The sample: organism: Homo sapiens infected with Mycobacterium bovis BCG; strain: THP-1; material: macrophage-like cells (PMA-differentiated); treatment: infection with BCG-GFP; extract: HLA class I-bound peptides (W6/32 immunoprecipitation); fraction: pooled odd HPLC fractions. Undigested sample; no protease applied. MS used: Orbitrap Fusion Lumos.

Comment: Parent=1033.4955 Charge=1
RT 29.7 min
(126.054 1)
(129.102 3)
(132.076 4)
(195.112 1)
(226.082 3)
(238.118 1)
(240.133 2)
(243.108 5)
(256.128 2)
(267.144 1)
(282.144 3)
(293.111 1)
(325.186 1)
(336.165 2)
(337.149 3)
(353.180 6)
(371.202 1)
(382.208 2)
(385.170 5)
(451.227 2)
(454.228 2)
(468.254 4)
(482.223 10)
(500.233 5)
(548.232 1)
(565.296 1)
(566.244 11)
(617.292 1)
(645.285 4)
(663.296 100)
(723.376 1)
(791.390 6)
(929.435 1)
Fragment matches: {"566.244": "y5", "663.296": "y6", "791.390": "y7", "243.108": "b2", "371.202": "b3", "468.254": "b4", "723.376": "b7", "293.111": "y2-H2O", "548.232": "y5-H2O", "645.285": "y6-H2O", "451.227": "b4-NH3", "195.112": "internal PP", "238.118": "internal PSA-H2O", "256.128": "internal PSA", "282.144": "internal PPS", "353.180": "internal PPSA", "385.170": "internal PSAE", "482.223": "internal PPSAE"}
Rank 1: NQKPPSAEY
Confidence: 99%
Chemical formula: C45H68N12O16 | Matched intensity: 83% | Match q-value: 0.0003 | Residues whose order the peaks leave open: N1-Q2, P5-A7, E8-Y9